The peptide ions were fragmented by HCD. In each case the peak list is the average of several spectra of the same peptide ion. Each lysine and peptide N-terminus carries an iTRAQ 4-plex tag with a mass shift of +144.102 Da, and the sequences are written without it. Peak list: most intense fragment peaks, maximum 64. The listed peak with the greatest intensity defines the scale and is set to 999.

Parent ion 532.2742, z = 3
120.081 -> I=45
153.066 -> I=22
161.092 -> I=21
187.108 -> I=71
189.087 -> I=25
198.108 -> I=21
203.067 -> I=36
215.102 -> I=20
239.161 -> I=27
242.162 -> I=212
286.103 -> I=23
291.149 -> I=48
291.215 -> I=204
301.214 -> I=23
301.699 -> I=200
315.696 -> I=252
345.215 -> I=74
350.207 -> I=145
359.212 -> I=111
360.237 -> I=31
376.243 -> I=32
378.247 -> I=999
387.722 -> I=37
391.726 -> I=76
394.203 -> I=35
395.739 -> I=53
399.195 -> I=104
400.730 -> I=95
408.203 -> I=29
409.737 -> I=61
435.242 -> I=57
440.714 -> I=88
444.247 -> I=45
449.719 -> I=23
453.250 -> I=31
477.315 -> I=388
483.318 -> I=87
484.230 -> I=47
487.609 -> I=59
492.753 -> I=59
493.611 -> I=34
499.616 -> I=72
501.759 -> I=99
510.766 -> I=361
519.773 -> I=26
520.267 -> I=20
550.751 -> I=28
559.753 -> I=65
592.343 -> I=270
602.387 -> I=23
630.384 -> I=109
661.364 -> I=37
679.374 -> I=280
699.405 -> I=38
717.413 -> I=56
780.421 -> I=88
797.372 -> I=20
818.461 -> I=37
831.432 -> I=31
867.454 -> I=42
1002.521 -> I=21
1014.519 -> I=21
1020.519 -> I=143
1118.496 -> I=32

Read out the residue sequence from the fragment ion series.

The neutral mass of the precursor (m/z 532.2742, 3+) is 1593.801 Da.

y series from the C-terminal end, starting value H2O + H+ (19.018):
y1 291.215: +272.197 = K(+144.10)
y2 378.247: +87.032 = S
y3 477.315: +99.068 = V
y4 592.343: +115.028 = D
y5 679.374: +87.031 = S
y6 780.421: +101.047 = T
y7 867.454: +87.033 = S
y8 1014.519: +147.065 = F
Gap between the last y ion and the whole peptide (MH+): 580.29 = a gap of unknown composition

From the N-terminus, the b series, with one proton (1.007) as its origin:
b1 301.214: +300.207 = R with the terminal +144.10
b? 1118.496: +817.282 = a gap of unknown composition
From the final b ion to the full peptide (MH+, water subtracted): 458.30 = a gap of unknown composition

b 301.214 plus y 1014.519 differs from the neutral mass plus two protons by 280.08 = a gap of unknown composition

Sequence with mass gaps: R{280.08}FSTSDVSK.

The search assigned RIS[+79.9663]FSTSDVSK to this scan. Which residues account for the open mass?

IS[+79.9663] accounts for the 280.08 gap (calc. 280.082).
Its calculated mass is 1593.801 Da, and the precursor gives 1593.801.

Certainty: high, 99%
Interpreted peaks: y2 at 378.247, y3 at 477.315, b8-H3PO4(2+) at 510.766, y5 at 679.374, y4 at 592.343, b4-H3PO4(2+) at 315.696, b3-H3PO4(2+) at 242.162, y1 at 291.215, b8-H3PO4 at 1020.519, b5-H3PO4(2+) at 359.212, b4-H3PO4 at 630.384, b5-H2O(2+) at 399.195, y6 at 780.421, b3-H3PO4 at 483.318, precursor-H3PO4(3+) at 499.616, internal-VS at 187.108, b8(2+) at 559.753, b6-H3PO4(2+) at 409.737, b5-H3PO4 at 717.413, b3(2+) at 291.149, Imm-F at 120.081, y7 at 867.454, b6-H3PO4 at 818.461, y5-H2O at 661.364, internal-SD at 203.067, b8 at 1118.496, y2-H2O at 360.237, b7-H3PO4(2+) at 453.250, b5(2+) at 408.203, b8-H2O(2+) at 550.751, y3(2+) at 239.161, internal-ST at 189.087, b1 at 301.214, b6-H2O(2+) at 449.719, y8 at 1014.519, internal-ST-CO at 161.092, internal-DV at 215.102